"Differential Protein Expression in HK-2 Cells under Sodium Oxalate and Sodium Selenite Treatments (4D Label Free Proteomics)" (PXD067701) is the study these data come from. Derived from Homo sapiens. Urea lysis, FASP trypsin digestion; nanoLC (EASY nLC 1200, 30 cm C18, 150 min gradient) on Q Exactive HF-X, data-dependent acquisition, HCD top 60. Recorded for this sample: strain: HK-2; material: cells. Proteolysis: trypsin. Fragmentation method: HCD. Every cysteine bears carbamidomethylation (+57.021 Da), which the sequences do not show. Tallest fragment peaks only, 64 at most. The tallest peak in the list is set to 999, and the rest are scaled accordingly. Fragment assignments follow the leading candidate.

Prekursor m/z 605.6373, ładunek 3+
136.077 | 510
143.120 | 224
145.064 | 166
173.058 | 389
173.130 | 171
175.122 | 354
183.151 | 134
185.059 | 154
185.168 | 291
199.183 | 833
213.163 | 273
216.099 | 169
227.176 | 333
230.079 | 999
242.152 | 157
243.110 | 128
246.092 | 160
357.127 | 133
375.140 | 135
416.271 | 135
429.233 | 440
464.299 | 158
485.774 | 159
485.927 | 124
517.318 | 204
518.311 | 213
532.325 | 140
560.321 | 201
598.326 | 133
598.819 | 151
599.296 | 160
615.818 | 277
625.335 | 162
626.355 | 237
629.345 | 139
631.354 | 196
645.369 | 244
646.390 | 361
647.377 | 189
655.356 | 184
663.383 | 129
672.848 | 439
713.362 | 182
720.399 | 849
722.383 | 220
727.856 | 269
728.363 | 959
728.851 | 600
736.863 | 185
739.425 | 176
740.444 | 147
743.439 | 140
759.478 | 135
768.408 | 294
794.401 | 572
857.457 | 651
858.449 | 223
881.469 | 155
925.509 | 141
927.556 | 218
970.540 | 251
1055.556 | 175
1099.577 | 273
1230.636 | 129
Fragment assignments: {"y1": 175.122, "y4": 532.325, "y5": 663.383, "y6": 720.399, "y7": 857.457, "y7^2": 429.233, "y8": 970.540, "y8^2": 485.774, "y9": 1099.577, "y10": 1230.636, "y10^2": 615.818, "y11^2": 672.848, "y12^2": 736.863, "b2": 173.058, "b3": 230.079, "y12-H2O^2": 727.856, "y12-NH3^2": 728.363, "a2": 145.064, "int. NME-H2O": 357.127, "int. NME": 375.140}
Ranked matches: {"DGGLQNMELHGMIMLR": "firm"}
Chemical formula: C75H127N23O23S3
Theoretical neutral mass: 1813.8637 Da
Share of listed intensity explained: 42%
Bond coverage: 12 of 15
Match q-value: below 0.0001
Taxon: Homo sapiens
Observed mass: 1813.890 Da